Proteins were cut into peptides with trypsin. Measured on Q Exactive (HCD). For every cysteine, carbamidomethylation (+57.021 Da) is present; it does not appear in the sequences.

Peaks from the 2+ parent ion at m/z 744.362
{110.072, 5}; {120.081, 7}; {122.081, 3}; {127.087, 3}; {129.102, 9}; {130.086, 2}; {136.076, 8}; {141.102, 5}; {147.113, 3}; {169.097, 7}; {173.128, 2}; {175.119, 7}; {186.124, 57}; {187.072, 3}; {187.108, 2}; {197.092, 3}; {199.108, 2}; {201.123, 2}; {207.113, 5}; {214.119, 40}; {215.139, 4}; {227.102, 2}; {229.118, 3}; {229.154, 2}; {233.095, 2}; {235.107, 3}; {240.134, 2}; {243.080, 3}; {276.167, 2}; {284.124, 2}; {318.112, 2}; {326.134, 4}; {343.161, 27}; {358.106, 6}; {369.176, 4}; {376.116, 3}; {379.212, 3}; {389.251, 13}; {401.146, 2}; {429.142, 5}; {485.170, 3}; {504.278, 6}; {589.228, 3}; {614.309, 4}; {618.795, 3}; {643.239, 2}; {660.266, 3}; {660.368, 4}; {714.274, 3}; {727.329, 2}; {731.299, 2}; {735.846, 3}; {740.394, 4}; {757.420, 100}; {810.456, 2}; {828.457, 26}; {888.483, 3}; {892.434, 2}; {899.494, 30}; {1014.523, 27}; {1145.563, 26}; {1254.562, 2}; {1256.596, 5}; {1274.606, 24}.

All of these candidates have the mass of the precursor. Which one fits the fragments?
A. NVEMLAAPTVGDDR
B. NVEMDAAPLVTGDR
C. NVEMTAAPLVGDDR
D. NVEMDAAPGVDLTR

(D)

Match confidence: 99%
Interpreted peaks:
175.119	y1 +R
276.167	y2 +T
389.251	y3 +L
504.278	y4 +D
660.368	y6 +GV
757.420	y7 +P
379.212	y7²⁺
828.457	y8 +A
899.494	y9 +A
1014.523	y10 +D
1145.563	y11 +M
1274.606	y12 +E
214.119	b2 +NV
343.161	b3 +E
589.228	b5 +MD
660.266	b6 +A
731.299	b7 +A
740.394	y7-NH3
1256.596	y12-H2O
197.092	b2-NH3
326.134	b3-NH3
643.239	b6-NH3
714.274	b7-NH3
186.124	a2
735.846	parent-NH3²⁺
141.102	int AP-CO
169.097	int AP
187.072	int DA
201.123	int VE-CO
215.139	int LT
229.118	int VE
240.134	int AAP
318.112	int MDA
358.106	int EMD-H2O
369.176	int PGVD
376.116	int EMD